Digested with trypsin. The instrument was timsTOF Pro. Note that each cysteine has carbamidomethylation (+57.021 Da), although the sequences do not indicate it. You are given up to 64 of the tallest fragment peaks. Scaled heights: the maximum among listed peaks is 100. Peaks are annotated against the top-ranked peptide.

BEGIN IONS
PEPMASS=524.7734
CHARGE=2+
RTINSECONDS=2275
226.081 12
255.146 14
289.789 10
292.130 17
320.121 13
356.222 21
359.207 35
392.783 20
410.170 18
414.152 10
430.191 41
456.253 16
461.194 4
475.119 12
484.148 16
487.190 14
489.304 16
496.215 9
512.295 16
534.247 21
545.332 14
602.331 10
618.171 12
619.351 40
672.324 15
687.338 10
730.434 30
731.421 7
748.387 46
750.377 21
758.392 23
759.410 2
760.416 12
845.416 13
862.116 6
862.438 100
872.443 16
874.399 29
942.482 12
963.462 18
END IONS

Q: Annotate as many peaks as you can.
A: y2-NH3 = 255.146, y3 = 359.207, b4 = 430.191, y5-NH3 = 602.331, y5 = 619.351, b6-H2O = 672.324, y6 = 748.387, y7-NH3 = 845.416, y7 = 862.438

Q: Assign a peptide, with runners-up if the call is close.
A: SVNEFLSPR
Certainty: 0.98

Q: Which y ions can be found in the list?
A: y3, y5, y6 and y7.

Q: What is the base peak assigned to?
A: The ion observed at m/z 862.438 is y7. It represents the last 7 residues (NEFLSPR), charge 1+.

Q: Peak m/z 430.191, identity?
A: For m/z 430.191, the assignment is b4: the first 4 residues (SVNE), charge 1+.